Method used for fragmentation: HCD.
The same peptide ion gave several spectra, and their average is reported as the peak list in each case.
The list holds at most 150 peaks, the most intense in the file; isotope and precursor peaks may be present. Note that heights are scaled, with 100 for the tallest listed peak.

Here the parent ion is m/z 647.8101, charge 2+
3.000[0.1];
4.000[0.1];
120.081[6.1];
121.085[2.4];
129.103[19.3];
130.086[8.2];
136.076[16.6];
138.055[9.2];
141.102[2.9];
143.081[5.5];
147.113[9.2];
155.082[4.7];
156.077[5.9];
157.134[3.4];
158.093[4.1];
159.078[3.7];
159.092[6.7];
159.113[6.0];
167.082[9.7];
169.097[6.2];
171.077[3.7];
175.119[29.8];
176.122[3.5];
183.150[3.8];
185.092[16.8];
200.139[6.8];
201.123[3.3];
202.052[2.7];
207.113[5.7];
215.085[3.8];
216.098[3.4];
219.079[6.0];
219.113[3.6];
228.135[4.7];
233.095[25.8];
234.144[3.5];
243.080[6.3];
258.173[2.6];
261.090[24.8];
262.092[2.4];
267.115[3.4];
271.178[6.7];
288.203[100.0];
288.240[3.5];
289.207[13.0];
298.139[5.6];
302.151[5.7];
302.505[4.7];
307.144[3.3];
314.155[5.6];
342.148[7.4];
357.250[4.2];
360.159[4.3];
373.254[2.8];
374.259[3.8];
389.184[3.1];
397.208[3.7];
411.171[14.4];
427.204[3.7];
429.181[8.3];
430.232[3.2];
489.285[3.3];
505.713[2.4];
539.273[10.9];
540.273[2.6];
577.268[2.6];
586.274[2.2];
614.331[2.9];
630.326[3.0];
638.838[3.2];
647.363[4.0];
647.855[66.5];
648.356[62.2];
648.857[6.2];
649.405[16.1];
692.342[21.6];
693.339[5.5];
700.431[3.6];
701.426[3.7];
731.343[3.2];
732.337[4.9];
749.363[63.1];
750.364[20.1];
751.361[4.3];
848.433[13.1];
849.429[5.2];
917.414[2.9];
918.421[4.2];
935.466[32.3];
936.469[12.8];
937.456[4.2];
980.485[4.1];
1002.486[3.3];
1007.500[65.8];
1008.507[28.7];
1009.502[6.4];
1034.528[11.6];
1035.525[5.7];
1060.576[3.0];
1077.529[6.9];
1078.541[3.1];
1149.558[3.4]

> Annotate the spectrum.
175.119 = y1, 692.342 = y6, 749.363 = y7, 848.433 = y8, 935.466 = y9, 1034.528 = y10, 261.090 = b2, 360.159 = b3, 158.093 = y1-NH3, 731.343 = y7-H2O, 732.337 = y7-NH3, 243.080 = b2-H2O, 342.148 = b3-H2O, 429.181 = b4-H2O, 233.095 = a2, 176.122 = y1 M+1, 262.092 = b2 M+1, 693.339 = y6 M+1, 750.364 = y7 M+1, 751.361 = y7 M+2, 849.429 = y8 M+1, 936.469 = y9 M+1, 1035.525 = y10 M+1

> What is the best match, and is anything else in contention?
EMVSVGPTTSMR
Conf.: near certain